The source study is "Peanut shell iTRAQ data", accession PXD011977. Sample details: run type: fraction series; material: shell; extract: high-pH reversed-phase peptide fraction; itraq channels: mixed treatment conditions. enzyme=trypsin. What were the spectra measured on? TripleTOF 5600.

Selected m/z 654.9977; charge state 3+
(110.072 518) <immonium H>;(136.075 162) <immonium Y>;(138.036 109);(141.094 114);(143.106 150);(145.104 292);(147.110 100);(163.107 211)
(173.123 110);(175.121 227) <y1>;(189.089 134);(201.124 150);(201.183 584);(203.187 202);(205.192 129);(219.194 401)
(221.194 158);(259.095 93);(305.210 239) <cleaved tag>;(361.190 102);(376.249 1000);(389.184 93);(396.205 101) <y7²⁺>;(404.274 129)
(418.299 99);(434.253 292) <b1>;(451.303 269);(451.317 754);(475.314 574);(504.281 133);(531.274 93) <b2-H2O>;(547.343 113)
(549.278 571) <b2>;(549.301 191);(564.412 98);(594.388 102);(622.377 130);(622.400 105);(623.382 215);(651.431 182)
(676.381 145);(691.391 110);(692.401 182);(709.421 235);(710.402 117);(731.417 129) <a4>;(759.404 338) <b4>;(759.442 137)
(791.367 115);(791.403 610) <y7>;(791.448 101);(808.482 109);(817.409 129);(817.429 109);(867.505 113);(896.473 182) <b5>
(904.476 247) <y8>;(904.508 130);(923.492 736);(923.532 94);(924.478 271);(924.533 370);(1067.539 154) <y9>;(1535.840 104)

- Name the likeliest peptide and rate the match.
  [iTRAQ8plex]-EDPLHYLPSGFVER 99%

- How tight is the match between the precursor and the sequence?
  Against the calculated m/z of 655.0124, the error is -22.4 ppm.

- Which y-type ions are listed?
  y1, y7, y8 and y9.

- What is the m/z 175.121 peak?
  m/z 175.121 is identified as y1, representing the last residue (R), charge 1+.